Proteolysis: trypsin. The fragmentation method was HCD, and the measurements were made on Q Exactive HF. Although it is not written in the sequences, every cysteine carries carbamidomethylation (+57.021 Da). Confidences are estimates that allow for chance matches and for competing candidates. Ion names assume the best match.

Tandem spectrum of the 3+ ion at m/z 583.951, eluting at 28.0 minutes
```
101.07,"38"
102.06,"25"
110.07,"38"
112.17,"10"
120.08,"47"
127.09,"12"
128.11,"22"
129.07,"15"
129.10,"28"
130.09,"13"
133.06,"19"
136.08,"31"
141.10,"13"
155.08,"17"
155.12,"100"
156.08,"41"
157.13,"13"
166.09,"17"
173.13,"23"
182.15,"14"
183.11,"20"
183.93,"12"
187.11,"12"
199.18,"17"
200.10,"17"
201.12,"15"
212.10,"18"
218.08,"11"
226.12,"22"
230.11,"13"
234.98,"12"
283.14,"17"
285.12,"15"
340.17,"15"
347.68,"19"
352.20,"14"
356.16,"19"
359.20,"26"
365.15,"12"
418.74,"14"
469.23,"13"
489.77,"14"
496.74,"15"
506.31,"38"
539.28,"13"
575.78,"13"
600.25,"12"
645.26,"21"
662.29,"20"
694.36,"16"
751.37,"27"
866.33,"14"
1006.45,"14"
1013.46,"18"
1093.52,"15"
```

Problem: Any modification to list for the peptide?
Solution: No, there is none to report.

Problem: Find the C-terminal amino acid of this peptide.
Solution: H, that is, histidine.

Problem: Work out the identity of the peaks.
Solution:
- 101.07: a1
- 102.06: imm E
- 110.07: imm H
- 156.08: y1
- 200.10: b2
- 226.12: y4-H2O(2+)
- 283.14: GPQ internal
- 285.12: y2
- 347.68: y6(2+)
- 356.16: y3
- 469.23: y4
- 539.28: PQIAE internal
- 600.25: b6
- 694.36: y6
- 751.37: y7

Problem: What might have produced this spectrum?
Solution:
1. QAIDGDTAQVGPQIAEH | very strong

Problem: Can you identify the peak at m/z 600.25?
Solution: The identity of the m/z 600.25 peak is b6: the first 6 residues (QAIDGD), charge 1+.

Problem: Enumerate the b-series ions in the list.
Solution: b2 and b6.

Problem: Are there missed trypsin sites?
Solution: Missed cleavages: none.